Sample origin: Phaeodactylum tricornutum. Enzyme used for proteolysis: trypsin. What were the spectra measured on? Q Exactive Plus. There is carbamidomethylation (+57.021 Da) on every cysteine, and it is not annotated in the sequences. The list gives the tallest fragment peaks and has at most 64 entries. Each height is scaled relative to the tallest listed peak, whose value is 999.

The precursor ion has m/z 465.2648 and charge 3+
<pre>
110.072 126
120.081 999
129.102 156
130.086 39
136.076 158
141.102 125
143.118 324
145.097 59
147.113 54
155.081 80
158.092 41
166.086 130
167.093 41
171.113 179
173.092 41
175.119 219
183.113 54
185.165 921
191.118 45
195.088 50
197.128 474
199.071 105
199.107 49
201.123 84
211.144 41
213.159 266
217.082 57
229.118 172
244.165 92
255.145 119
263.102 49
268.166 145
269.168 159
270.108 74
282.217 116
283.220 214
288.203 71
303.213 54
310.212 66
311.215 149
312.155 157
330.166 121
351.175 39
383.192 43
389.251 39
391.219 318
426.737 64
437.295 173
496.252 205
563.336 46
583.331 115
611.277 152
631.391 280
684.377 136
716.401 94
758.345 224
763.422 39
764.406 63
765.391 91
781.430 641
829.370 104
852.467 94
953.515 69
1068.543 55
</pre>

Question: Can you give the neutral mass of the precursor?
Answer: Computed: 1392.773 Da. Method: (m/z − 1.00728) × 3.

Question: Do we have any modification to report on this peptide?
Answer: Negative.

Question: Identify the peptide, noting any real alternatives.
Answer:
#1 IVLDTAPTGHTLR [very strong]

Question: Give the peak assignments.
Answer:
| m/z | ion |
|---|---|
| 175.119 | y1 |
| 288.203 | y2 |
| 389.251 | y3 |
| 583.331 | y5 |
| 684.377 | y6 |
| 781.430 | y7 |
| 391.219 | y7 2+ |
| 852.467 | y8 |
| 426.737 | y8 2+ |
| 953.515 | y9 |
| 1068.543 | y10 |
| 213.159 | b2 |
| 158.092 | y1-NH3 |
| 255.145 | y4-NH3 2+ |
| 763.422 | y7-H2O |
| 764.406 | y7-NH3 |
| 185.165 | a2 |
| 312.155 | int LDT-H2O |
| 330.166 | int LDT |
| 110.072 | Imm-H |

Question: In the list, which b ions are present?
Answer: b2.

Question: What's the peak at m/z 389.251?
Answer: The ion at m/z 389.251 is y3, corresponding to the last 3 residues (TLR), charge 1+.

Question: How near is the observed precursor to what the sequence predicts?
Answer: The deviation from the calculated m/z of 465.2648 is 0.0 ppm.

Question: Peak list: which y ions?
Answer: y1, y2, y3, y5, y6, y7, y8, y9 and y10.